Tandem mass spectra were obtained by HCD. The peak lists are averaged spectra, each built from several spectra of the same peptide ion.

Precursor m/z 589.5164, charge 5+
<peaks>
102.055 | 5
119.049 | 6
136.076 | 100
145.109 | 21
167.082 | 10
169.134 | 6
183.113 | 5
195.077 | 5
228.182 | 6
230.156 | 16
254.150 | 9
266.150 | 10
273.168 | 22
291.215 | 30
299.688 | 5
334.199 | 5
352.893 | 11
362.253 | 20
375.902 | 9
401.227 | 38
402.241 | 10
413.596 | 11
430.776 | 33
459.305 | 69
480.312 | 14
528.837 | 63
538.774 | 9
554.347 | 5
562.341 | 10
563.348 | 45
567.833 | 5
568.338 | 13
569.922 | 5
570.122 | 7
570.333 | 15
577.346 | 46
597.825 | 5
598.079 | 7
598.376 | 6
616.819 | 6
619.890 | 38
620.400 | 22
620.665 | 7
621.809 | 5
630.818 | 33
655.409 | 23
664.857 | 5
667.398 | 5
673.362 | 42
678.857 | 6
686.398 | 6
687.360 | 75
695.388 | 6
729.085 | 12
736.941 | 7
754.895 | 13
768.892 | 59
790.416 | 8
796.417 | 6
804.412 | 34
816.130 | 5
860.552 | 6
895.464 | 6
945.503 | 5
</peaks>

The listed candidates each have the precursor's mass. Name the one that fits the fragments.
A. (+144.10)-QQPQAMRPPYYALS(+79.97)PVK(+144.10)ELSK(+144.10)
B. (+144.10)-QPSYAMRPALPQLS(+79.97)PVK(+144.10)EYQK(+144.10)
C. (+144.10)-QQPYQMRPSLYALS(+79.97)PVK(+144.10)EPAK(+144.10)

Answer: C
b and y ions matched in the spectrum: 4 for A, 3 for B and 16 for C.

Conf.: very high
Matched peaks: y1+ at 291.22 | y2+ at 362.25 | y3+ at 459.31 | y3++ at 230.16 | y5+ at 860.55 | y5++ at 430.78 | y6++ at 480.31 | y7++ at 528.84 | y7+++ at 352.89 | b1+ at 273.17 | b2+ at 401.23 | b7++ at 538.77 | b9++ at 630.82 | b10++ at 687.36 | b11++ at 768.89 | b12++ at 804.41 | y4-H2O+ at 570.33 | y8-H3PO4++ at 563.35 | y9-H3PO4++ at 619.89 | y10-H3PO4++ at 655.41 | y10-H2O++ at 695.39 | y11-H3PO4++ at 736.94 | b9-H2O++ at 621.81 | b14-H3PO4++ at 895.46 | prec-H3PO4^5 at 569.92 | internal-K(+144.10)E at 402.24 | internal-PVK(+144.10)E at 598.38 | imm E at 102.06 | imm Y at 136.08 | tag ion at 145.11 | prec-H3PO4^5 M+1 at 570.12 | y9-H3PO4++ M+1 at 620.40